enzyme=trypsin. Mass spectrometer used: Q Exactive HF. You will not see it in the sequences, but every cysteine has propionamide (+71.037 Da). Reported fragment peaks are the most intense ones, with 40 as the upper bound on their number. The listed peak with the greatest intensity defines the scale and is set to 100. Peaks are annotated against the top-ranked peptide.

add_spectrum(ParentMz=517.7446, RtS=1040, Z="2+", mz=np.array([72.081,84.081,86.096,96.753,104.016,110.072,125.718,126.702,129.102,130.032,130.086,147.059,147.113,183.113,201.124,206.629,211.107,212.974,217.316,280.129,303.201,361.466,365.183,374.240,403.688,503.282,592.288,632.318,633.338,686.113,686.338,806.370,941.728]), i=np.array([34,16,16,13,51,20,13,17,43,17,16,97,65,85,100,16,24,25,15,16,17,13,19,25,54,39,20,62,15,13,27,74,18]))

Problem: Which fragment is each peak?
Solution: 147.113 y(1) +K, 303.201 y(3) +GV, 374.240 y(4) +A, 503.282 y(5) +E, 632.318 y(6) +E, 806.370 y(7) +C, 403.688 y(7) 2+, 129.102 y(1)-H2O, 130.086 y(1)-NH3, 211.107 b(2)-H2O, 201.124 a(2), 72.081 immonium V, 84.081 immonium K-NH3

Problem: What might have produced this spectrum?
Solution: EVCEEAGVK (99%)

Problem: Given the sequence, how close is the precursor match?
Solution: Calculated m/z 517.7448 implies an error of -0.4 ppm.